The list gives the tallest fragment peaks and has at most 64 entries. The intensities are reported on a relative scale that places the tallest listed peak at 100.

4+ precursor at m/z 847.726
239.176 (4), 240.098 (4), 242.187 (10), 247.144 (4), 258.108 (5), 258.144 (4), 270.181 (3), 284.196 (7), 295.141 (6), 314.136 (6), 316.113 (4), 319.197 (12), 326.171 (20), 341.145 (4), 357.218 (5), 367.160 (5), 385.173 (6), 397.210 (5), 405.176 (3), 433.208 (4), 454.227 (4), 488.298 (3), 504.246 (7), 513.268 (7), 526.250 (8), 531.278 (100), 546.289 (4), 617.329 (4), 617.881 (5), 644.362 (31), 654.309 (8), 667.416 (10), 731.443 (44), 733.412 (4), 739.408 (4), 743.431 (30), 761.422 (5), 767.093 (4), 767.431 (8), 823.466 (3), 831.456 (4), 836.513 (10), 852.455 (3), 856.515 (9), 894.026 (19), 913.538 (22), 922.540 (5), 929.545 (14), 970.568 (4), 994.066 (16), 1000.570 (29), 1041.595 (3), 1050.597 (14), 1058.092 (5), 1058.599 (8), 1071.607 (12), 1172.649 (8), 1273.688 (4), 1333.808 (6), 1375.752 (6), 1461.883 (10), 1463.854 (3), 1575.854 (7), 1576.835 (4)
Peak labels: 240.10 (internal EQ-H2O); 242.19 (internal IK); 258.11 (internal EQ); 258.14 (internal SGL); 270.18 (internal GLV); 284.20 (b3+); 314.14 (internal PDT); 316.11 (internal DAE); 319.20 (y3+); 326.17 (internal PLD); 385.17 (internal PDTA); 397.21 (internal PLDA); 454.23 (internal QPLD); 513.27 (y5-H2O+); 526.25 (internal PLDAE); 531.28 (y5+); 617.88 (b11++); 644.36 (y6+); 654.31 (internal PLDAEQ); 667.42 (b12++); 731.44 (b13++); 739.41 (b20+++); 743.43 (y7+); 836.51 (b15++); 856.52 (y8+); 894.03 (b16++); 913.54 (y9+); 929.55 (b17++); 994.07 (b18++); 1000.57 (y10+); 1058.09 (b19++); 1058.60 (b19++ isotope); 1071.61 (y11+); 1172.65 (y12+); 1461.88 (b13+)
Proposed peptide: VAIKPLEDRIVVQPLDAEQTTASGLVIPDTAK, probability 99%
Modifications: none
Matched intensity: 78%
Backbone bonds with an ion: 18 of 31
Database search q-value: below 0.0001
Source protein: Co-chaperonin GroES (groES, A0ABY6IA13)
Position in protein: 8-39
Protein's organism: Streptomyces peucetius
Precursor neutral mass: 3386.875 Da
Residues the ladder does not order: V1-I3, K4-V11, P14-L15, P28-D29, T30-K32

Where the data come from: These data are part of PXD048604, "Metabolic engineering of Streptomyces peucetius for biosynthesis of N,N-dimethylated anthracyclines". Biological source: Streptomyces peucetius subsp. caesius. Protease used: trypsin. Which instrument and fragmentation? Q Exactive HF and HCD.